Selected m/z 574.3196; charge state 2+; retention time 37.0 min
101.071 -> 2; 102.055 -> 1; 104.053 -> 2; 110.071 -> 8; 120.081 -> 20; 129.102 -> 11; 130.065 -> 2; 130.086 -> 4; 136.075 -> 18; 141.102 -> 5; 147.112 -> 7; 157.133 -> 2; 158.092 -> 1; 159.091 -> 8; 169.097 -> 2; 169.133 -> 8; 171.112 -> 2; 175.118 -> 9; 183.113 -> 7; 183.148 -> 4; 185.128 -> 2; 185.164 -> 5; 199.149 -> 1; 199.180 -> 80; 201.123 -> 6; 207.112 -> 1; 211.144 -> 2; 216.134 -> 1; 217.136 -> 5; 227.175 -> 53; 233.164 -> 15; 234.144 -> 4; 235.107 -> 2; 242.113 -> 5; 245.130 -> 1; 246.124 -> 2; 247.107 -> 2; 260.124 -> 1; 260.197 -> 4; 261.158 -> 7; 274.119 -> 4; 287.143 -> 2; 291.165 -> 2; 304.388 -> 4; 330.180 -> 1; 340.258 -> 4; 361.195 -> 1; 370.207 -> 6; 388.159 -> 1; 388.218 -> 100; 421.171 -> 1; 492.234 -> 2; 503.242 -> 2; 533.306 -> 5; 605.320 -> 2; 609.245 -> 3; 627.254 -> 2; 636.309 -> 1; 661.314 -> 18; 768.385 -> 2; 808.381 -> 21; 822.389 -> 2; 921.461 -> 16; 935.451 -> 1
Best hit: LIIFSADPGSK
Match confidence: 0.99
PTMs: none
Chemical formula: C53H86N12O16
Theoretical neutral mass: 1146.6285 Da
Cleavages seen: 8 of 10
Protein: K Homology domain-containing protein (PCOR1329_LOCUS66538, A0ABN9WEC0)
Location: 190-200
Order not shown by the fragments: S5-A6
Interpreted peaks: 120.081 imm F | 129.102 y1-H2O | 130.086 y1-NH3 | 147.112 y1 | 199.180 a2 | 207.112 FS-CO internal | 216.134 y2-H2O | 227.175 b2 | 233.164 IF-CO internal | 234.144 y2 | 235.107 FS internal | 242.113 PGS internal | 261.158 IF internal | 291.165 y3 | 340.258 b3 | 370.207 y4-H2O | 388.218 y4 | 421.171 FSAD internal | 503.242 y5 | 661.314 y7 | 808.381 y8 | 921.461 y9

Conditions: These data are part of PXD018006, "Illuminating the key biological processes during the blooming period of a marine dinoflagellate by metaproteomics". The sample was prepared from Prorocentrum donghaiense. Recorded for this sample: material: cells (field phytoplankton); setting: coastal sea, dinoflagellate bloom area; extract: tryptic peptides, high-pH reversed-phase fraction. The digesting enzyme was trypsin. MS2 spectra: HCD, acquired on Q Exactive HF.